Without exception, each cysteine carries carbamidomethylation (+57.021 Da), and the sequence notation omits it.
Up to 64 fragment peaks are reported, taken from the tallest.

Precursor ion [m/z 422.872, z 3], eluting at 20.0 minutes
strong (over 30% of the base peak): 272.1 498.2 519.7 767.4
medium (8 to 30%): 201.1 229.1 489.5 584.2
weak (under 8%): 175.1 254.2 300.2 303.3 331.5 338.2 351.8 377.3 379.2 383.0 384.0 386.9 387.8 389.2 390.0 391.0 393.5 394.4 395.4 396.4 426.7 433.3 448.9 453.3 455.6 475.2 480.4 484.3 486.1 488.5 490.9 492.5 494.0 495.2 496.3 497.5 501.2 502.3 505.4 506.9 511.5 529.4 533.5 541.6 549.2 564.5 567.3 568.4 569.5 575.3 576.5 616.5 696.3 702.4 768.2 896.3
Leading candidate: VEAENTHVDPR
Estimated probability: 99%
PTMs: none | Explained intensity: 60% | Backbone bonds with an ion: 6 of 10
Identified fragments:
- 175.1: y1
- 201.1: a2
- 229.1: b2
- 254.2: y2-H2O
- 272.1: y2 or a3
- 300.2: b3
- 484.3: y8++
- 486.1: y4
- 489.5: b9-H2O++
- 498.2: b9++
- 519.7: y9++
- 584.2: y10++

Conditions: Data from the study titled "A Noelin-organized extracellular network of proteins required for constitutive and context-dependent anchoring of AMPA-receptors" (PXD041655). Organisms in this study: Mus musculus and Rattus norvegicus. Sample details: method: Orbitrap Elite, nanoLC-MS/MS, CID top-10, positive; genotype: wild type; treatment: affinity purification with anti-GluA1-4 antibody mix. The enzyme used for digestion was trypsin. Spectra were acquired by CID fragmentation. The fragment scans are low resolution (about ±0.5 m/z).